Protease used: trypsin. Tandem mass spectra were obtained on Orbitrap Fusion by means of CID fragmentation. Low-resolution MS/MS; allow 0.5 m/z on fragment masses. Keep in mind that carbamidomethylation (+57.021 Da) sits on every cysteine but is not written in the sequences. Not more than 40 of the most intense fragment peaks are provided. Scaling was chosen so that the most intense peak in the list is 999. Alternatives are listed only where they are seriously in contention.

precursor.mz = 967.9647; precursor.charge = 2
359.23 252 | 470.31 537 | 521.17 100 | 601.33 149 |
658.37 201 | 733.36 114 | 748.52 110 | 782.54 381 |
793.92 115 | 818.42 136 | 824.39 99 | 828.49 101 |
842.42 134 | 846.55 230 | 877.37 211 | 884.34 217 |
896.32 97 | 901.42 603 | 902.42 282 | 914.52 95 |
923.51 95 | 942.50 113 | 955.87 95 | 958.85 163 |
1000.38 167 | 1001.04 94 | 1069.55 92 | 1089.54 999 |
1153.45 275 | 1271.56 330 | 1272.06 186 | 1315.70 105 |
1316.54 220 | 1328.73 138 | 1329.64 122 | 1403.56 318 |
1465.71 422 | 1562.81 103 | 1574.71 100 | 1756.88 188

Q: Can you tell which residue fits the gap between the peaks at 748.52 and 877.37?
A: The distance between the peaks is 128.85, which fits the residue mass of glutamate (E), 129.04.

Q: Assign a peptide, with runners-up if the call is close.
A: LPSAYSGGLPDEFMPPTR
Reliability: confident

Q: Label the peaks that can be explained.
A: y4 = 470.31; y5 or b6-H2O = 601.33; b7-H2O = 658.37; b8 = 733.36; y6 = 748.52; a9 = 818.42; b9-H2O = 828.49; b9 = 846.55; y7 = 877.37; parent-H2O++ = 958.85; y9 = 1089.54; y12 or b13-H2O = 1316.54; y13 = 1403.56; b14 = 1465.71; b15 = 1562.81

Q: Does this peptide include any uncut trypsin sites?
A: Zero missed sites.

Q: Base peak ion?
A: m/z 1089.54 = y9; the last 9 residues (PDEFMPPTR), charge 1+.